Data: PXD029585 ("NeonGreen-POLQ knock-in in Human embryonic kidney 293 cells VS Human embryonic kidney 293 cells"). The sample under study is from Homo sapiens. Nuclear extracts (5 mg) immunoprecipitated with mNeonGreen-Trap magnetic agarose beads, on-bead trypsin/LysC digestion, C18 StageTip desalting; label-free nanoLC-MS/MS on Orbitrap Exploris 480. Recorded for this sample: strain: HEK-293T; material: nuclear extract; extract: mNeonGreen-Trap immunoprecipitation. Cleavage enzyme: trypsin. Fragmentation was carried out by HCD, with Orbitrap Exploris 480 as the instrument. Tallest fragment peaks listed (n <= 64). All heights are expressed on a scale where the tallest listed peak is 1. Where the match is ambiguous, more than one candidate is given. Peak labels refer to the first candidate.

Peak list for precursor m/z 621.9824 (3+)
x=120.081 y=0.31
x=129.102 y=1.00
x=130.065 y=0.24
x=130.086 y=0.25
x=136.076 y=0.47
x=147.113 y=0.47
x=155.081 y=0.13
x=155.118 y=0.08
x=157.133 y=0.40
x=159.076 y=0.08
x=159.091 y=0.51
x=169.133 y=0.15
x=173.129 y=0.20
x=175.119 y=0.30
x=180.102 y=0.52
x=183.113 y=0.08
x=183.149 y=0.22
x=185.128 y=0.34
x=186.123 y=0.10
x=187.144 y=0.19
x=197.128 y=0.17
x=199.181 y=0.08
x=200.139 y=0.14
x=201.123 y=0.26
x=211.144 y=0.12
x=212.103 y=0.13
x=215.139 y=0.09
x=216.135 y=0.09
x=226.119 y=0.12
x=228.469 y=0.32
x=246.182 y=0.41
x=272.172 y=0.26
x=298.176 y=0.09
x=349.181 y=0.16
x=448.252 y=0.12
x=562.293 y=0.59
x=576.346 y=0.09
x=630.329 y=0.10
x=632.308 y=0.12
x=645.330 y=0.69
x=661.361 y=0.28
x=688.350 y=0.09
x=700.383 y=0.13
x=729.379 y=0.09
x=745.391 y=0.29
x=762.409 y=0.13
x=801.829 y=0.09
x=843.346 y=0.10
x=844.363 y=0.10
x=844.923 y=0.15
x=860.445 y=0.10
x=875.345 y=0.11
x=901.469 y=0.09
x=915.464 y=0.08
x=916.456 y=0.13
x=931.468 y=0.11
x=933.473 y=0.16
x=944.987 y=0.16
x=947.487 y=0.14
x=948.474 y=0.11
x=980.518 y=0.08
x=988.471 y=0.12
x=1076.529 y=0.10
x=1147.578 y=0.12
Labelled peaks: 175.119 is y1 +R; 349.181 is y3 +SS; 448.252 is y4 +V; 562.293 is y5 +N; 661.361 is y6 +V; 762.409 is y7 +T; 933.473 is y9 +GN; 632.308 is b5; 745.391 is b6 +I; 931.468 is b7 +W; 988.471 is b8 +G; 915.464 is y9-H2O; 916.456 is y9-NH3; 136.076 is imm Y; 159.091 is imm W
Top hit: KPQYDIWGNTVNVSSR
Confidence: 99%
Calculated monoisotopic mass: 1862.9275 Da
Precursor mass error: -1.1 ppm
Matched intensity: 27%
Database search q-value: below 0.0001
Organism: Homo sapiens
Neutral mass: 1862.925 Da
Order taken from the database: K1-D5